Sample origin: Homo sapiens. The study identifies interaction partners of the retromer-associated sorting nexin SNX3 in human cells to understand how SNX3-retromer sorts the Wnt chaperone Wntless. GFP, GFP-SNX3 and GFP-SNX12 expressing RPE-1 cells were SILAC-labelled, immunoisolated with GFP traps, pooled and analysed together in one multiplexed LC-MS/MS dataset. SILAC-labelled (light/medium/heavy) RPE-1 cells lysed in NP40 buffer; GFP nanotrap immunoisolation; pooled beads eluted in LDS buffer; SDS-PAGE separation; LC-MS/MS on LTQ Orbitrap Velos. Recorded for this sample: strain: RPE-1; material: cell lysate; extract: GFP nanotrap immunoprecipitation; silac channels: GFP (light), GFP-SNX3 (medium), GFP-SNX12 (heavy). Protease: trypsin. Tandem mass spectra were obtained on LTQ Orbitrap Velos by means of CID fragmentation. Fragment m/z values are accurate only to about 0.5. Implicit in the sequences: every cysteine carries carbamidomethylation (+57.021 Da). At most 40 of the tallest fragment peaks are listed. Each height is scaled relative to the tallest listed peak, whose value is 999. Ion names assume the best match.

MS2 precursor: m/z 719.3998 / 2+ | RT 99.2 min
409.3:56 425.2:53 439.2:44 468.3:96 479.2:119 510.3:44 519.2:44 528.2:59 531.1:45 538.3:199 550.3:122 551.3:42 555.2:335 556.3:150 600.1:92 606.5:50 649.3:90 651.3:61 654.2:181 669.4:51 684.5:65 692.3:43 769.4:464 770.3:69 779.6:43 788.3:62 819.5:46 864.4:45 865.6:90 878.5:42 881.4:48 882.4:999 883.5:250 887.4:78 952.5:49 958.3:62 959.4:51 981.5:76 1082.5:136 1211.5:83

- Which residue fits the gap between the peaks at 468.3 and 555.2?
  The two peaks differ by 86.9; this matches serine (S), residue mass 87.0.

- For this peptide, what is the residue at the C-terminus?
  Arginine, written R.

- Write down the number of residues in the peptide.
  It contains 13 residues.

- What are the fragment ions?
  468.3	y4+
555.2	y5+
654.2	y6+
769.4	y7+
882.4	y8+
981.5	y9+
1082.5	y10+
1211.5	y11+
606.5	y11++
556.3	b5+
669.4	b6+
864.4	y8-H2O+
439.2	b4-H2O+
538.3	b5-H2O+
651.3	b6-H2O+
952.5	b9-H2O+
528.2	a5+
770.3	y7+ iso1

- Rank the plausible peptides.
  - LLETVIDVSTADR[Label:13C(6)] - secure, 99%

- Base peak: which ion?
  The m/z 882.4 peak is y8+, meaning the last 8 residues (IDVSTADR), charge 1+.